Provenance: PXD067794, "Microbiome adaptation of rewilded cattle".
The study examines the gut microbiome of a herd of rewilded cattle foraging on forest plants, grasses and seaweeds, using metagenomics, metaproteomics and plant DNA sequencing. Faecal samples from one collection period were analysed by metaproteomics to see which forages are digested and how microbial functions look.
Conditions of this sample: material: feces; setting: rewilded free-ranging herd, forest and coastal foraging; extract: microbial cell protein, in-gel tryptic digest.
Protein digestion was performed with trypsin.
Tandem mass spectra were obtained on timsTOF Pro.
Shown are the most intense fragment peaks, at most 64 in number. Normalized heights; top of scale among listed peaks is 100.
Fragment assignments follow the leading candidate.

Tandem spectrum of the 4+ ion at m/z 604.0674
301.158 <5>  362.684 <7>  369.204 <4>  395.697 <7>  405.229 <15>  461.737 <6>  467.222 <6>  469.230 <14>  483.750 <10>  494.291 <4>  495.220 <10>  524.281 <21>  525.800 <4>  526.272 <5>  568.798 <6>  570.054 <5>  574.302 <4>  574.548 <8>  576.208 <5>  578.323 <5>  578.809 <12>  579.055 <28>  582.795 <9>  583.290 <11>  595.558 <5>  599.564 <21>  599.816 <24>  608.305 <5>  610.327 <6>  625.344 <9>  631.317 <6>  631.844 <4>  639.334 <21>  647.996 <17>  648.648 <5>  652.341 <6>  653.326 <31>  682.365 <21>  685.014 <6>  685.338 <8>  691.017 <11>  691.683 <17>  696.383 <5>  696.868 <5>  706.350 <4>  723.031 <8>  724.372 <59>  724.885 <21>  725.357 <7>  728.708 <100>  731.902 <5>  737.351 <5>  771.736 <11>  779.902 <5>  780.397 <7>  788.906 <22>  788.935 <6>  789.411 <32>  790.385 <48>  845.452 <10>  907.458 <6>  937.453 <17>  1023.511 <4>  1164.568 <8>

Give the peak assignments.
524.281: y4; 653.326: y5 +Q(deam); 790.385: y6 +H; 395.697: y6++; 937.453: y7 +F; 469.230: y7++; 1164.568: y9 +NI; 582.795: y9++; 639.334: y10++ +I; 788.906: y13++ +EGI; 526.272: y13+++; 845.452: y14++ +L; 647.996: y16+++ +DH; 691.017: y17+++ +E; 728.708: y18+++ +L; 578.809: y19++++ +K; 724.372: b6; 362.684: b6++; 483.750: b8++ +LE; 1023.511: b9 +G; 568.798: b10++ +I; 625.344: b11++ +I; 682.365: b12++ +N; 685.014: b17+++; 779.902: y13-H2O++; 780.397: y13-NH3++; 706.350: b6-H2O; 599.564: parent-H2O++++; 599.816: parent-NH3++++; 495.220: internal LEDH; 579.055: y19++++ M+1; 789.411: y13++ M+1

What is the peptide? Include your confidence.
TKLEDHLEGIINIFHQ(deam)YSVR (confidence 0.98)